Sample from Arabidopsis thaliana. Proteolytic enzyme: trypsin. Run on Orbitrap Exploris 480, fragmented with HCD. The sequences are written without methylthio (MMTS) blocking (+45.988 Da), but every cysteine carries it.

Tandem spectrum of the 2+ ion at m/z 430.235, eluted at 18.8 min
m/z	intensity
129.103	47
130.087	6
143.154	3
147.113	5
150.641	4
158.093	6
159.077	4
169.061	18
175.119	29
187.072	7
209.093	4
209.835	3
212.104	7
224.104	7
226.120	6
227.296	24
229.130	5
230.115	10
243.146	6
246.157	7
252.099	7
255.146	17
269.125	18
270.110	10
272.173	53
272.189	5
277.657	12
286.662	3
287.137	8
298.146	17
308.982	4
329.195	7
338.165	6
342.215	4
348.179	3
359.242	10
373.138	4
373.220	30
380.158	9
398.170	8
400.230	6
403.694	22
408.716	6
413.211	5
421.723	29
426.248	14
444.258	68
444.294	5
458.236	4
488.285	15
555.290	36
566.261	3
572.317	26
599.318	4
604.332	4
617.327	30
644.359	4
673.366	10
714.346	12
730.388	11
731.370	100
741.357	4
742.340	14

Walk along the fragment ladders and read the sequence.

The precursor at m/z 430.235, charge 2+, has a neutral mass of 858.455 Da.

y series, read from the C-terminus, beginning at water plus a proton (19.018):
y1 175.119: +156.101 = R
y2 246.157: +71.038 = A
y3 359.242: +113.085 = L/I
y4 488.285: +129.043 = E
y5 617.327: +129.042 = E
y6 731.370: +114.043 = N
Beyond the last y ion, up to the whole peptide (MH+): 128.09 = K

Peptide matched to the spectrum: KNEELAR, computed mass 858.456 Da. Note that the steps do not separate L from I.

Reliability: very strong
Labelled peaks: 158.09 is y1-NH3; 175.12 is y1; 226.12 is b2-NH3; 229.13 is y2-NH3; 243.15 is b2; 246.16 is y2; 342.22 is y3-NH3; 359.24 is y3; 373.14 is NEE internal; 421.72 is prec-NH3++; 488.29 is y4; 599.32 is y5-H2O; 617.33 is y5; 714.35 is y6-NH3; 731.37 is y6